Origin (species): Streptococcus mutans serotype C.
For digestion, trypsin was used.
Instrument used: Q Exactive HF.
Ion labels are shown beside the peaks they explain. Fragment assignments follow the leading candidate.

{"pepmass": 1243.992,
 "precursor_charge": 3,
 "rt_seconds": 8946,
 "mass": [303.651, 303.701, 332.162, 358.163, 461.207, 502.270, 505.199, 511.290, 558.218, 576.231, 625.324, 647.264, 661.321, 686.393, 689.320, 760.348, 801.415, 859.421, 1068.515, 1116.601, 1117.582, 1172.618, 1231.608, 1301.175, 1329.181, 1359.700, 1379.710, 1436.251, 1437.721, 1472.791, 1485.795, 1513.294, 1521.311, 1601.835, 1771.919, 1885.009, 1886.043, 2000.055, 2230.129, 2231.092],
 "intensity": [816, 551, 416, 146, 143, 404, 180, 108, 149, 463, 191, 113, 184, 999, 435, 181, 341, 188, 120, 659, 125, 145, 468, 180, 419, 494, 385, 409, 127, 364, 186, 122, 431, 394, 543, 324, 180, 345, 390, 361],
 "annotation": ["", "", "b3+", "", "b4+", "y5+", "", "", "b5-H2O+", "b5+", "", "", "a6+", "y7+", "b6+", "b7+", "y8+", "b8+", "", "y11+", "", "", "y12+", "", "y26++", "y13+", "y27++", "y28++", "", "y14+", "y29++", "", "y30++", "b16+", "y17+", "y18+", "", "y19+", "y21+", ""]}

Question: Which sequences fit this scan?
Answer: AM[+15.9949]LEDIAVLTGGTVITEDLGLELKDTTIDALGQAAR
Match probability: 99%
Other candidates: none close

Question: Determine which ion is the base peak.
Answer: m/z 686.393 corresponds to y7+, i.e. the last 7 residues (ALGQAAR), charge 1+.

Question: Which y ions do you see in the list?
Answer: y5, y7, y8, y11, y12, y13, y14, y17, y18, y19, y21, y26, y27, y28, y29 and y30.

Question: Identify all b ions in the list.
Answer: b3, b4, b5, b6, b7, b8 and b16.

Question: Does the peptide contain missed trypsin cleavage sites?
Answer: Missed sites: 1, after K24.